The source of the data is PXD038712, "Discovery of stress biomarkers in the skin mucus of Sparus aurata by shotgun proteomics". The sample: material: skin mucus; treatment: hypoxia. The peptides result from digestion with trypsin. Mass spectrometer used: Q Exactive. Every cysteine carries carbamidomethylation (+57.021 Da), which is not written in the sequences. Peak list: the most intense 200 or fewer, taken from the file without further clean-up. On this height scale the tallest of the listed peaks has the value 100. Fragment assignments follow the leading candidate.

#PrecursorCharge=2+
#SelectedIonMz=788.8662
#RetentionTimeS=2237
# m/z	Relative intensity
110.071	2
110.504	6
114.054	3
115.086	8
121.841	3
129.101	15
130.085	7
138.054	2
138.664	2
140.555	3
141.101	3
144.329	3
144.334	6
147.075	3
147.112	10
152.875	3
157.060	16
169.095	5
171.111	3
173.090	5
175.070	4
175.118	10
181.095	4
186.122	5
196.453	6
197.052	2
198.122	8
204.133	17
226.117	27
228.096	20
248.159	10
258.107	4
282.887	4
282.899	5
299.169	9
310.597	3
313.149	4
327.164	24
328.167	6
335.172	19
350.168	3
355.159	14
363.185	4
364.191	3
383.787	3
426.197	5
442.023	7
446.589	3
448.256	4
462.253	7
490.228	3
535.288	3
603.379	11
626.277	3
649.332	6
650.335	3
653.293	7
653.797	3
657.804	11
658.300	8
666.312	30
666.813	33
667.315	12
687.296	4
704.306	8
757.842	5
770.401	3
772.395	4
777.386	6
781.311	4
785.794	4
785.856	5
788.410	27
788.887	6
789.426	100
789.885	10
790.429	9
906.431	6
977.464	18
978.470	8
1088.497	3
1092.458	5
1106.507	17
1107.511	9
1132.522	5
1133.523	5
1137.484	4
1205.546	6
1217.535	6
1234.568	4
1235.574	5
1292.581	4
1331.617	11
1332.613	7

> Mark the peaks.
y1+ +K 147.112
y2+ +G 204.133
y3+ +M 335.172
y4+ +I 448.256
y5+ +S 535.288
y6+ +N 649.332
y7+ +Q 777.386
y8+ +E 906.431
y9+ +A 977.464
y10+ +E 1106.507
y11+ +Q 1234.568
y12+ +P 1331.617
y12++ 666.312
b2+ +SS 175.070
y1-H2O+ 129.101
y1-NH3+ 130.085
y2-H2O+ 186.122
y10-H2O+ 1088.497
y11-NH3+ 1217.535
y12-NH3++ 657.804
b2-H2O+ 157.060
b3-H2O+ 228.096
a2+ 147.075
int(PQE) 355.159
int(APQE) 426.197
y6+ 13C 650.335
y12-NH3++ 13C 658.300
y12++ 13C 666.813
y12++ 13C2 667.315
y9+ 13C 978.470
y10+ 13C 1107.511
y11+ 13C 1235.574
y12+ 13C 1332.613

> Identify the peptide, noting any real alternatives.
SSAPQEAEQNSIMGK (99%)

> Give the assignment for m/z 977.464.
At m/z 977.464 the ion is y9+, which denotes the last 9 residues (AEQNSIMGK), charge 1+.

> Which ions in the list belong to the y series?
y1, y2, y3, y4, y5, y6, y7, y8, y9, y10, y11 and y12.